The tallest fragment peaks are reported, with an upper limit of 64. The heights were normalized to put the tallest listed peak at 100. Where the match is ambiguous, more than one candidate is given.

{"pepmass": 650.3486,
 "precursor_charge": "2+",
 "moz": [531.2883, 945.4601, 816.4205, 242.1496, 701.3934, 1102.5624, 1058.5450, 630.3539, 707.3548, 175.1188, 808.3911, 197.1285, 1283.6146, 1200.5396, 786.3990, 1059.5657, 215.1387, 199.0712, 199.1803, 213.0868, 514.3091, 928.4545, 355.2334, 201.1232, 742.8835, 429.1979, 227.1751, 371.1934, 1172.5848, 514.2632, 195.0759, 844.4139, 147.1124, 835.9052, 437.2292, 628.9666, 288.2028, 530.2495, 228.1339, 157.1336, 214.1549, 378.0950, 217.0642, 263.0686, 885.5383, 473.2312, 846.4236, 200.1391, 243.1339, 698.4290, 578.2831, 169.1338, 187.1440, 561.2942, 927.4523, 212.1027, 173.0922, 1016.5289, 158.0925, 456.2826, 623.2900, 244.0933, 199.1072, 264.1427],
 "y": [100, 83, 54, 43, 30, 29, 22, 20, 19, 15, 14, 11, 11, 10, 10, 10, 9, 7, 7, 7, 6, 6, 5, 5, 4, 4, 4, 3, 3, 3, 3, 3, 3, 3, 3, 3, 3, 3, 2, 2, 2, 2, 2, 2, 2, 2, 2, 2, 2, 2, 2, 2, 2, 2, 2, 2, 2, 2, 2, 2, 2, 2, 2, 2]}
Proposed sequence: GAILEDAVPSTAR (secure)
PTMs: none
Formula: C55H94N16O20
Calculated monoisotopic mass: 1298.6830 Da
Precursor error: -0.3 ppm
Explained intensity: 67%
Bond coverage: 7 of 12
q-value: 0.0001
From protein: Signal-induced proliferation-associated 1-like protein 2 (Sipa1l2, Q80TE4)
Position in protein: 546-558
Protein's organism: Mus musculus
Residues the ladder does not order: G1-I3, P9-A12
Peaks accounted for:
531.2883	y5
945.4601	y9
816.4205	y8
242.1496	b3
701.3934	y7
1058.5450	y10
630.3539	y6
175.1188	y1
197.1285	internal-VP
215.1387	internal-LE-CO
199.1803	internal-IL-CO
355.2334	b4
429.1979	internal-LEDA
227.1751	internal-IL
514.2632	y5-NH3
214.1549	a3
473.2312	y9^2
243.1339	internal-LE
169.1338	internal-VP-CO
927.4523	y9-H2O
173.0922	internal-TA
158.0925	y1-NH3

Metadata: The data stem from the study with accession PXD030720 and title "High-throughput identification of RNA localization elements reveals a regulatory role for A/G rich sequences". The biological source of the sample is Mus musculus. Conditions of this sample: material: RNA pull-down eluate from differentiated neuronal cell lysate; extract: desthiobiotinylated RNA affinity purification. Digested with trypsin. Instrument = Q Exactive HF. Fragments with a clear isotope pattern were recalculated as singly charged ions.